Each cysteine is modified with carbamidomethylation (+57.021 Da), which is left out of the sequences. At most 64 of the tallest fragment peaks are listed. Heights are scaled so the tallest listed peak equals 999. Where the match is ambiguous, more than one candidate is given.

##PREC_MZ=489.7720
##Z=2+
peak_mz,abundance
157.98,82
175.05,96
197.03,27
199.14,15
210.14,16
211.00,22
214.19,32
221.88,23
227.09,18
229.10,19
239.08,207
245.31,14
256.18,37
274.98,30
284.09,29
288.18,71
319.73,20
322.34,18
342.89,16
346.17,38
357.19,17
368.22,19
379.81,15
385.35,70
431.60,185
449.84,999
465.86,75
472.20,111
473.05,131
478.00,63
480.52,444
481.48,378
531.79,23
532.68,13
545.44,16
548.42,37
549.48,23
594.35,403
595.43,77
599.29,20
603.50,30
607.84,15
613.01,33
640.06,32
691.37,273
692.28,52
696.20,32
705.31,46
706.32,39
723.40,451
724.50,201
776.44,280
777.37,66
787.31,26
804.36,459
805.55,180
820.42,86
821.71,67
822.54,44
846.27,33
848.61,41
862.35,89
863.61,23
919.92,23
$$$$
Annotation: 175.05 -> y1+ +R, 288.18 -> y2+ +L, 594.35 -> y4+ +YE(me), 723.40 -> y5+ +E, 256.18 -> b2+ +VR, 385.35 -> b3+ +E, 548.42 -> b4+ +Y, 691.37 -> b5+ +E(me), 804.36 -> b6+ +L, 157.98 -> y1-NH3+, 705.31 -> y5-H2O+, 862.35 -> y6-NH3+, 239.08 -> b2-NH3+, 787.31 -> b6-NH3+, 776.44 -> a6+, 480.52 -> parent-H2O++, 595.43 -> y4+ M+1, 692.28 -> b5+ M+1, 724.50 -> y5+ M+1, 805.55 -> b6+ M+1
Best hit: VREYE(me)LR
Confidence in the match: good, 90%
Modified residues: methylation on E5; Theoretical neutral mass: 977.5294 Da; Precursor mass error: +0.0 ppm; Intensity explained: 55%; Bonds covered: 5 of 6; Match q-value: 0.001; Species: Homo sapiens; Residues whose order the peaks leave open: V1-R2

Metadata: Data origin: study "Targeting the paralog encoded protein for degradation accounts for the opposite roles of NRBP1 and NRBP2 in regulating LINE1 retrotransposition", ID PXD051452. Organism: Homo sapiens. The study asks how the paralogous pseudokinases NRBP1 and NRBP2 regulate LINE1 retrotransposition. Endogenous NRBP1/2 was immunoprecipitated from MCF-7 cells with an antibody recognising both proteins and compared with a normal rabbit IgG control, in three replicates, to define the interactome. Conditions of this sample: strain: MCF-7; material: cells; extract: immunoprecipitate, in-gel trypsin digest. Cleavage enzyme: trypsin. Low-resolution MS/MS; allow 0.5 m/z on fragment masses.